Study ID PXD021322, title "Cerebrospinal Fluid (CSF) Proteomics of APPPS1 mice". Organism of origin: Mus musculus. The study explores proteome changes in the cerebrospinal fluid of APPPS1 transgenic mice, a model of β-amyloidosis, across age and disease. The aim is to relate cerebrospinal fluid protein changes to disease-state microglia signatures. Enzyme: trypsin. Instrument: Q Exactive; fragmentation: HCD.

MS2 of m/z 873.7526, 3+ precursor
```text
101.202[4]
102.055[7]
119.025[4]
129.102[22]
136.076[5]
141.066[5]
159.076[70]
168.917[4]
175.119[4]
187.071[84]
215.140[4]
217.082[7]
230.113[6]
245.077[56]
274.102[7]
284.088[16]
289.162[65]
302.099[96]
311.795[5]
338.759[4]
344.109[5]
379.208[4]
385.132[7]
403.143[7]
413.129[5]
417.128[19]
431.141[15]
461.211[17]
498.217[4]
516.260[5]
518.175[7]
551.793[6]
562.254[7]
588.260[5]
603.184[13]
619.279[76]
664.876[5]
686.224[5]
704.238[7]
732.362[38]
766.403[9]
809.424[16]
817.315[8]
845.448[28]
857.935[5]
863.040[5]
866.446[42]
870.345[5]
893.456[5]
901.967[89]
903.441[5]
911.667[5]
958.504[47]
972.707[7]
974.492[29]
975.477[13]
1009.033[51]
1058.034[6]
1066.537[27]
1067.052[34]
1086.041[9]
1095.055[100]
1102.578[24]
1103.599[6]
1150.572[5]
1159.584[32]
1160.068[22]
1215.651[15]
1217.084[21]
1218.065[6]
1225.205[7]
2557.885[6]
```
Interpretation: DADEGDTLANSSDLLKELLGTGDNR
Estimated probability: 99%
Molecular formula: C106H175N31O46
Theoretical neutral mass: 2618.2307 Da
Precursor error: +2.0 ppm
Cleavages seen: 20 of 24
Peak annotations: imm. E = 102.055, a2 = 159.076, y1 = 175.119, b2 = 187.071, int. TL = 215.140, int. DT = 217.082, int. DE = 245.077, a3 = 274.102, b3-18 = 284.088, y2 = 289.162, b3 = 302.099, a4 = 403.143, b4-18 = 413.129, int. DEGD = 417.128, b4 = 431.141, y4 = 461.211, y10(2+) = 551.793, y5 = 562.254, b6 = 603.184, y6 = 619.279, y12(2+) = 664.876, b7-18 = 686.224, b7 = 704.238, y7 = 732.362, y15(2+) = 809.424, b8 = 817.315, y8 = 845.448, y16-17(2+) = 857.935, y16(2+) = 866.446, b9-18 = 870.345, y17-17(2+) = 893.456, y17(2+) = 901.967, y18(2+) = 958.504, y9 = 974.492, y19(2+) = 1009.033, y20-17(2+) = 1058.034, y20(2+) = 1066.537, y21-18(2+) = 1086.041, y21(2+) = 1095.055, y10 = 1102.578, y22-18(2+) = 1150.572, y22(2+) = 1159.584, y11 = 1215.651, y23(2+) = 1217.084